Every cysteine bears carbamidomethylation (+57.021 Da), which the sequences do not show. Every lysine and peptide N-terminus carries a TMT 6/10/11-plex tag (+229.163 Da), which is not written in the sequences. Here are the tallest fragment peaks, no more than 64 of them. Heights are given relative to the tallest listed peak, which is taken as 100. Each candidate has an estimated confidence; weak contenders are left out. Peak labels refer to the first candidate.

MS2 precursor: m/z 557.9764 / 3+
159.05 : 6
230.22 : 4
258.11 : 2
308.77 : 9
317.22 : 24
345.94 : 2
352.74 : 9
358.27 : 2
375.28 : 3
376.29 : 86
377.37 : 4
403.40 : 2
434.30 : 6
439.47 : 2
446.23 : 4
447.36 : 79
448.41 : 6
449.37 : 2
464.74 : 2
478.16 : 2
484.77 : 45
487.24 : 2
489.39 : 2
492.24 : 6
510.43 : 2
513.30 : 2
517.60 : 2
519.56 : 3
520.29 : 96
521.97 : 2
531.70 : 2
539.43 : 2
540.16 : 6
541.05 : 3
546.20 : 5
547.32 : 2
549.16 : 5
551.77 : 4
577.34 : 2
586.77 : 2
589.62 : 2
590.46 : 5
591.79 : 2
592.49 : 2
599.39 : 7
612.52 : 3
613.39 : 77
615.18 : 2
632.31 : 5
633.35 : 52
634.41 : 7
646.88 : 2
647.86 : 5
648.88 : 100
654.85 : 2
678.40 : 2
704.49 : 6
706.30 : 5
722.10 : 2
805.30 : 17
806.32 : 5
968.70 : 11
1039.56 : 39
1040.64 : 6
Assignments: y1 (376.29), y2 (447.36), y3 (633.35), y3 2+ (317.22), y4 (704.49), y4 2+ (352.74), y5 2+ (434.30), b3 (577.34), b4 (706.30), b5 (805.30), b6 (968.70), b6 2+ (484.77), b7 (1039.56), b7 2+ (520.29), b8 2+ (613.39), Imm-W (159.05), y2 13C (448.41), y3 13C (634.41), b5 13C (806.32), b7 13C (1040.64)
Proposed sequence: FEAEVYAWAK [99%]
PTMs: only the fixed ones
Molecular formula: C75[13C]8H120N14[15N]2O20
Calculated mass: 1670.9074 Da
Precursor error: -0.0 ppm
Explained intensity: 72%
Bond coverage: 7 of 9
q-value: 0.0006
Protein match: Uncharacterized protein (PAPYR_5406, A0ABQ8UI14)
Position in protein: 243-252
Species: Paratrimastix pyriformis

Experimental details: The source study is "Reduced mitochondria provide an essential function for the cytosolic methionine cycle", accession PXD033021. In terms of species, the sample is from Paratrimastix pyriformis. Experimental condition: material: cells; tmt channels: differential centrifugation subcellular fractions (LOPIT). Protease used: trypsin. How were the spectra acquired? On Orbitrap Fusion, using CID. MS2 resolution: low (0.5 m/z tolerance).